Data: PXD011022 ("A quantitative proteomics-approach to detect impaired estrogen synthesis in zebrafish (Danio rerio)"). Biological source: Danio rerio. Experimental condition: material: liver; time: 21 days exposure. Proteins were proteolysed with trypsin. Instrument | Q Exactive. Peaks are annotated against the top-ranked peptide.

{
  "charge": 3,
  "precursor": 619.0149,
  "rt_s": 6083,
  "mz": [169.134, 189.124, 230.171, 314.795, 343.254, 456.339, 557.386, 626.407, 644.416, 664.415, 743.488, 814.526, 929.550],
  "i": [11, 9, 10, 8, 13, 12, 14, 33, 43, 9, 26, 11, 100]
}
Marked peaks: 189.12 is y2, 230.17 is intact tag, 343.25 is b1, 456.34 is b2, 557.39 is b3, 626.41 is b4-H2O, 644.42 is b4, 743.49 is b5, 814.53 is b6, 929.55 is b7
Match: (+229.16)-LITSVADVVNNDPVIG (firm, 99%)
Calculated mass: 1854.0301 Da; Bonds covered: 8 of 15; Termini: one end was not made by the enzyme; Order not fixed by the main ion series: V8-V14, I15-G16